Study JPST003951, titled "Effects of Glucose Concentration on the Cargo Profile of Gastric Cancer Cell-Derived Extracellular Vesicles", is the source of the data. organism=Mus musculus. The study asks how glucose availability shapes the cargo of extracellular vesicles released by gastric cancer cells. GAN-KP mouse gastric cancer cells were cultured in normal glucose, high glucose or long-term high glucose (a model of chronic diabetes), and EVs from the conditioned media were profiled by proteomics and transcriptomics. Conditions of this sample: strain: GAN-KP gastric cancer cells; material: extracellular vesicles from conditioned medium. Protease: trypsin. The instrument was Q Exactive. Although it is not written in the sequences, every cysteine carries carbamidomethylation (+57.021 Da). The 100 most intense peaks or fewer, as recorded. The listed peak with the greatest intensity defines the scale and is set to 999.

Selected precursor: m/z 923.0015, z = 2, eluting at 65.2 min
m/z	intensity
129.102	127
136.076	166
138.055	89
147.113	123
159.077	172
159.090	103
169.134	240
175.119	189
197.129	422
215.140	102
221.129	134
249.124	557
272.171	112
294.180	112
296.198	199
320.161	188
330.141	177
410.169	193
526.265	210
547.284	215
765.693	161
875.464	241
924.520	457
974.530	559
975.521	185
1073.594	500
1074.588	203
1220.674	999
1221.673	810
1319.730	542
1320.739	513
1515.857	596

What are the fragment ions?
175.119 -> y1 +R, 272.171 -> y2 +P, 547.284 -> y5 +SST, 875.464 -> y8 +QSL, 974.530 -> y9 +V, 1073.594 -> y10 +V, 1220.674 -> y11 +F, 1319.730 -> y12 +V, 1515.857 -> y14 +PV, 159.077 -> b2 +SA, 330.141 -> b4 +GN, 526.265 -> b6 +PV, 410.169 -> b5-NH3, 169.134 -> internal PV-CO, 197.129 -> internal PV, 296.198 -> internal PVV, 1074.588 -> y10 isotope, 1221.673 -> y11 isotope, 1320.739 -> y12 isotope

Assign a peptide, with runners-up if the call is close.
SAGNPVVFVVQSLSSTPR
Posterior probability: 0.99